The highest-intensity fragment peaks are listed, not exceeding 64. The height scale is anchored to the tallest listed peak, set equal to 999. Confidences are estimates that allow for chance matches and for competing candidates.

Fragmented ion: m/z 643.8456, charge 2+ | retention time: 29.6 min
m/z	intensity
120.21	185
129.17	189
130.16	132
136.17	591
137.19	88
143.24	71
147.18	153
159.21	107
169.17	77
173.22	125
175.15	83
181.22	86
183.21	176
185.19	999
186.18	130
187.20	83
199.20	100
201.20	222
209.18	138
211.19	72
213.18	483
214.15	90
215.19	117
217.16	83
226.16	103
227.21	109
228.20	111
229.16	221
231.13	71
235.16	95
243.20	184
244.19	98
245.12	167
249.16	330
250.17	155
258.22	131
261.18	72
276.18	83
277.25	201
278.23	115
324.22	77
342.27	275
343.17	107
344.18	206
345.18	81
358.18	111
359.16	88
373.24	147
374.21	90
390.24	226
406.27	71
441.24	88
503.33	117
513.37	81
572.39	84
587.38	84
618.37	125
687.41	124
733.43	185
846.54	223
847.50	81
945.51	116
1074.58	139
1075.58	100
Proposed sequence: VIEVIDDLNEK (secure)
Bond coverage: 9 of 10; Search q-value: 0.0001; From protein: Uncharacterized protein PFB0145c isoform X1 (725217, A0A7M7LRV6); Protein positions: 359-369; Organism: Apis mellifera; Observed mass: 1285.677 Da
Peak annotations: 129.17 y1-H2O | 147.18 y1 | 185.19 a2 | 213.18 b2 | 258.22 y2-H2O | 276.18 y2 | 324.22 b3-H2O | 342.27 b3 | 373.24 y3-NH3 | 390.24 y3 | 441.24 b4 | 503.33 y4 | 618.37 y5 | 733.43 y6 | 846.54 y7 | 847.50 y7 isotope | 945.51 y8 | 1074.58 y9 | 1075.58 y9 isotope

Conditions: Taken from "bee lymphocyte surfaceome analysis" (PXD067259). Sample from Apis mellifera. Conditions of this sample: material: hemocytes; extract: cell-surface tryptic shaving peptides. Enzyme: trypsin. Mass spectrometer Orbitrap Exploris 240, fragmentation HCD. The fragment scans are low resolution (about ±0.5 m/z).